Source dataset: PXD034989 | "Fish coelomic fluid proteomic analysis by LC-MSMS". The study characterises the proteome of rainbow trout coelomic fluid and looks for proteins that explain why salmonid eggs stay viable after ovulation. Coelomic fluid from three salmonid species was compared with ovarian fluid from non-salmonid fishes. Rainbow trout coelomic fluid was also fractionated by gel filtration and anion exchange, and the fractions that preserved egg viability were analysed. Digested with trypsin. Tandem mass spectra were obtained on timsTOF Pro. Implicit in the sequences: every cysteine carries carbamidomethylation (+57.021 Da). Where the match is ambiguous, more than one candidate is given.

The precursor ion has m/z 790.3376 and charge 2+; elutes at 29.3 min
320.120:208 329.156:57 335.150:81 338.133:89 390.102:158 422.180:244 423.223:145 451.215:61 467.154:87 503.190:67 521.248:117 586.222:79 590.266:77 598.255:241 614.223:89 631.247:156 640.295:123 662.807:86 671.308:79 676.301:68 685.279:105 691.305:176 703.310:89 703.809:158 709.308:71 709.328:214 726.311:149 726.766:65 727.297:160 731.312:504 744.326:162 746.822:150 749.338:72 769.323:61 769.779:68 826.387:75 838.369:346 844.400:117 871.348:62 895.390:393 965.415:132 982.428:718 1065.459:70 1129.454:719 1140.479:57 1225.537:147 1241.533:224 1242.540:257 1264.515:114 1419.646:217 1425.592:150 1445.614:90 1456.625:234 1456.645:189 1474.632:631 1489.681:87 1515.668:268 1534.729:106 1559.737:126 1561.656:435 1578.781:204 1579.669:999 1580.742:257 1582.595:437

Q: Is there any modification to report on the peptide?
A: Yes. On the peptide: oxidation on M5.

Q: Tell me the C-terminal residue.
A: That is arginine (R).

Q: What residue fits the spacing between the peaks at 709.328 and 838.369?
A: Peak-to-peak difference 129.041; matches glutamate (E), residue mass 129.043.

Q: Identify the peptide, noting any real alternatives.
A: SSYLM[+15.9949]SGESTVSCR
Conf.: very strong, 99%

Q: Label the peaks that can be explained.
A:
b3-H2O 320.120
y2 335.150
b3 338.133
y3 422.180
a4 423.223
b4 451.215
y4 521.248
b5 598.255
y12-CH4SO^2+ 671.308
b6 685.279
y12^2+ 703.310
y6 709.328
y13^2+ 746.822
y7 838.369
b8 871.348
y8 895.390
y9 982.428
y10-CH4SO 1065.459
y10 1129.454
b11-H2O 1140.479
y11 1242.540
y13-H2O 1474.632
parent 1579.669